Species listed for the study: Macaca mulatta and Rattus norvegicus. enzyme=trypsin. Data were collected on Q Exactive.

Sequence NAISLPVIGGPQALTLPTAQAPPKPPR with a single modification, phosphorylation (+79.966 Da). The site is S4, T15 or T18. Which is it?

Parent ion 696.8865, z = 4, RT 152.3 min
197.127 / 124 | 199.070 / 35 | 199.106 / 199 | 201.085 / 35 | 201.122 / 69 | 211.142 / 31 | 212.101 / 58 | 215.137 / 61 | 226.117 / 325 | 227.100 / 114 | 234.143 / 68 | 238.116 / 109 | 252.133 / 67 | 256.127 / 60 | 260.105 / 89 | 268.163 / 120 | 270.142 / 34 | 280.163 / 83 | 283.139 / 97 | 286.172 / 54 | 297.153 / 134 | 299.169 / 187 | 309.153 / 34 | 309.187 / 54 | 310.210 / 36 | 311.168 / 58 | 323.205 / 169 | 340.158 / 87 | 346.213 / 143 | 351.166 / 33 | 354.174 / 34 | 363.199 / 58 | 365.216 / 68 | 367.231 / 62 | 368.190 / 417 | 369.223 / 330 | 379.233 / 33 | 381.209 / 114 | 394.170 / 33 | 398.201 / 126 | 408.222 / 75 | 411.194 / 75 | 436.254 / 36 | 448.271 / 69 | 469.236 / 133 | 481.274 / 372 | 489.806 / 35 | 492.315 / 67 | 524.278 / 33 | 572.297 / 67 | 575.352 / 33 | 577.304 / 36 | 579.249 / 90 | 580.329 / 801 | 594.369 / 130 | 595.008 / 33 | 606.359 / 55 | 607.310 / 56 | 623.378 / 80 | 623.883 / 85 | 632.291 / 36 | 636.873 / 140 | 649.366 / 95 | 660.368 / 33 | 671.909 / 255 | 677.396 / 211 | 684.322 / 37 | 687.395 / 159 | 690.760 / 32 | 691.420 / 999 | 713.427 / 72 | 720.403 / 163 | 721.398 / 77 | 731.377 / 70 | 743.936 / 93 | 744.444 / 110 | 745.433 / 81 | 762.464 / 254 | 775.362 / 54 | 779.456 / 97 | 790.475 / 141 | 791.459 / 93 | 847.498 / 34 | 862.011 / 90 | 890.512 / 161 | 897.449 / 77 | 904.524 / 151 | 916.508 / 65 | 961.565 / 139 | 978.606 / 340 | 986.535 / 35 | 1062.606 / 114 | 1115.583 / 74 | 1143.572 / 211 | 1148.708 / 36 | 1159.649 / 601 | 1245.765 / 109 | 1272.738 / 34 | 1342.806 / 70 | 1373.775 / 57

The residue carrying it is S4: NAIS[Phospho]LPVIGGPQALTLPTAQAPPKPPR. ion(s): y13++ at 687.395, y14++ at 743.936 and y15++ at 779.456 | fits: S4 | does not fit: T15. Looking at y11++ at 580.329, y12++ at 636.873 and y13++ at 687.395, the match is with S4, not with T18.

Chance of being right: 99%
Fragment assignments: 197.127 [internal PV]; 199.106 [internal PT]; 211.142 [internal LP]; 212.101 [internal GGP]; 215.137 [internal LT]; 226.117 [internal PQ]; 252.133 [internal PTA-H2O]; 268.163 [internal ALT-H2O]; 270.142 [internal PTA]; 283.139 [internal GPQ]; 286.172 [internal ALT]; 297.153 [internal PQA]; 299.169 [b3]; 310.210 [internal LPV]; 323.205 [internal PPK]; 340.158 [internal GGPQ]; 346.213 [y6++]; 354.174 [internal GPQA]; 367.231 [internal PVIG]; 368.190 [b4-H3PO4]; 369.223 [y3]; 394.170 [internal IS[Phospho]L]; 398.201 [internal PTAQ]; 469.236 [internal PTAQA]; 481.274 [y9++]; 579.249 [b5]; 580.329 [y11++]; 594.369 [y5]; 595.008 [y17+++]; 636.873 [y12++]; 677.396 [b7-H3PO4]; 687.395 [y13++]; 691.420 [y6]; 743.936 [y14++]; 744.444 [y14++ isotope]; 745.433 [y7-NH3]; 762.464 [y7]; 775.362 [b7]; 779.456 [y15++]; 790.475 [b8-H3PO4]; 847.498 [b9-H3PO4]; 890.512 [y8]; 904.524 [b10-H3PO4]; 961.565 [y9]; 1062.606 [y10]; 1159.649 [y11]; 1272.738 [y12]; 1373.775 [y13]